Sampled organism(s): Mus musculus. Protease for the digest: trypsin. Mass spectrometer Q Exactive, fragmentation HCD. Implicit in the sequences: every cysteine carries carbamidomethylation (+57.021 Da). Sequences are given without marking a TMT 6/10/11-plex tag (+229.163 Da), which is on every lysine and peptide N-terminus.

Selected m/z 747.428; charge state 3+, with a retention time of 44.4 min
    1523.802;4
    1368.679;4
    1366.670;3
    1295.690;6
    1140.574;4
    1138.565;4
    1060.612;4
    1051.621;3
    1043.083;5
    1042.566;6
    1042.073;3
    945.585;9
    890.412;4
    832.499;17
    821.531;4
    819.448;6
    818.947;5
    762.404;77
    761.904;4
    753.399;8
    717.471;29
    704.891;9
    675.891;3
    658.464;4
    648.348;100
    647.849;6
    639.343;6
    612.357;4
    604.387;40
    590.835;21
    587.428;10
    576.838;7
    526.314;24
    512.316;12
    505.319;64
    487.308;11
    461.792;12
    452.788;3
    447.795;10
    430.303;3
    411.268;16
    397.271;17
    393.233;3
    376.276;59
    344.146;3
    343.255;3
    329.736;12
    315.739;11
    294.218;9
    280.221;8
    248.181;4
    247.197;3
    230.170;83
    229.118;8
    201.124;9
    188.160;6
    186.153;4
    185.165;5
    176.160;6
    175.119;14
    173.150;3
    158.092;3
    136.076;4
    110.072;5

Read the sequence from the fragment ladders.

Charge 3+ and m/z 747.428 put the neutral mass of the precursor at 2239.262 Da.

y ions: C-terminus first, starting mass water plus a proton (19.018):
y1 376.276: +357.258 = K(+229.16)
y2 505.319: +129.043 = E
y3 604.387: +99.068 = V
y4 717.471: +113.084 = L/I
y5 832.499: +115.028 = D
y6 945.585: +113.086 = L/I
y7 1060.612: +115.027 = D
Spacing between the final y ion and MH+: 1179.66 = a gap, not read here

b ladder as read from the N-terminus, with a proton (1.007) as the base:
b1 587.428: +586.421 = K(+229.16) with the terminal +229.16
b2 658.464: +71.036 = A
b3 821.531: +163.067 = Y
b5 1051.621: +230.090 = tentatively E + T, or M + V, order unknown
b7 1295.690: +244.069 = tentatively D + E, or M(+15.99) + P, order unknown
b9 1523.802: +228.112 = tentatively D + L/I, or E + V, or M + P, order unknown

The complement of y 1060.612 lies 129.04 from b 1051.621: E

From these steps alone: KAY[gap 230.090]EDLDLVEK. Each L may be isoleucine.

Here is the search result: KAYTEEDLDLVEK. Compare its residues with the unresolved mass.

TE weighs 230.090, for the gap of 230.090.
Its calculated mass is 2239.256 Da, and the precursor gives 2239.262.

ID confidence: firm, 99%
Peak identities: y1 376.28; y2 505.32; y3 604.39; y4 717.47; y5 832.50; y6 945.59; y7 1060.61; b1 587.43; b1²⁺ 294.22; b2 658.46; b2²⁺ 329.74; b3 821.53; b3²⁺ 411.27; b4²⁺ 461.79; b5 1051.62; b5²⁺ 526.31; b6²⁺ 590.84; b7 1295.69; b7²⁺ 648.35; b8²⁺ 704.89; b9 1523.80; b9²⁺ 762.40; b10²⁺ 818.95; y2-H2O 487.31; b4-H2O²⁺ 452.79; b7-H2O²⁺ 639.34; b9-H2O²⁺ 753.40; internal DL-CO 201.12; internal DL 229.12; internal DLD 344.15; imm(Y) 136.08; cleaved tag 230.17; b10²⁺+i 819.45